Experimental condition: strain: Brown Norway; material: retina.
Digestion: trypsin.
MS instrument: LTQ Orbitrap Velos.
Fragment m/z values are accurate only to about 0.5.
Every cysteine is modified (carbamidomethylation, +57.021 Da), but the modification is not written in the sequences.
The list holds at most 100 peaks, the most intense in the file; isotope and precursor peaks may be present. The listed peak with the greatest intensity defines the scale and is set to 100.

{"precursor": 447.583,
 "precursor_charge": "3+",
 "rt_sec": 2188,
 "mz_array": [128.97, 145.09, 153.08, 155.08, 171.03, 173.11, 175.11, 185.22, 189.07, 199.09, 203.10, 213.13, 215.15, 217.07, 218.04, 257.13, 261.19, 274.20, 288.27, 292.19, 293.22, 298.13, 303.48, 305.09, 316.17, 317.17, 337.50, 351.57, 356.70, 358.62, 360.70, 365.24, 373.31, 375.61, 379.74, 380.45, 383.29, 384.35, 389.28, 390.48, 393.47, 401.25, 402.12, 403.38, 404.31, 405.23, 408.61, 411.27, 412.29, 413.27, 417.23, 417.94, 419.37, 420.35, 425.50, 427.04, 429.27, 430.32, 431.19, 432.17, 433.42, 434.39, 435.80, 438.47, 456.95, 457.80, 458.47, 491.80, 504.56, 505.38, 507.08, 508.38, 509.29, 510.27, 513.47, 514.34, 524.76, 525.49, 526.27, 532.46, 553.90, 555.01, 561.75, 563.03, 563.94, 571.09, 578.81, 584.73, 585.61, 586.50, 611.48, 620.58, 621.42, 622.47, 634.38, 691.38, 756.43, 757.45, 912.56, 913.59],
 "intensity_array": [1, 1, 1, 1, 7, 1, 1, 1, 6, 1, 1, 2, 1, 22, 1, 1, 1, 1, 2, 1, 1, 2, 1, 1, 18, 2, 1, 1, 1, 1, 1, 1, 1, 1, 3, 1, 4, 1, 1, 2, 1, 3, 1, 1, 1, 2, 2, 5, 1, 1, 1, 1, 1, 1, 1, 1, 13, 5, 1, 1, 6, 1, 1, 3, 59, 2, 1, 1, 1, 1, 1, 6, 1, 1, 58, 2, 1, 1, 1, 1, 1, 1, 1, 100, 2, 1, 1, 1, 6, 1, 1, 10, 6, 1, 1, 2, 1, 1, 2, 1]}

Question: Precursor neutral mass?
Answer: 1339.727 Da, the result of (m/z minus 1.00728) times 3.

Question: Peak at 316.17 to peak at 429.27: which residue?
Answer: Difference 113.10, in line with leucine or isoleucine (L/I) (residue mass 113.08).

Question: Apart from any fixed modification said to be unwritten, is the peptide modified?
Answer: None.

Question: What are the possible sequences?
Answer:
1. TDVLPGHLGYLR (0.99)

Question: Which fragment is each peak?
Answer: a2 at 189.07, b2 at 217.07, b3-18 at 298.13, b3 at 316.17, y6^2 at 379.74, a4 at 401.25, b4-18 at 411.27, b4-18 M+1 at 412.29, b4 at 429.27, b4 M+1 at 430.32, y8^2 at 456.95, y9^2 at 513.47, y10^2 at 563.03, y11^2 at 620.58, y8 at 912.56, y8 M+1 at 913.59

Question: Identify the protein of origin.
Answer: Retinol-binding protein 3 (Rbp3, G3V8Q4), residues 734 to 745.

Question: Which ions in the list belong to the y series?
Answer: y6, y8, y9, y10 and y11.

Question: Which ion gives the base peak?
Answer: The signal at m/z 563.03 is annotated y10^2: the last 10 residues (VLPGHLGYLR), charge 2+.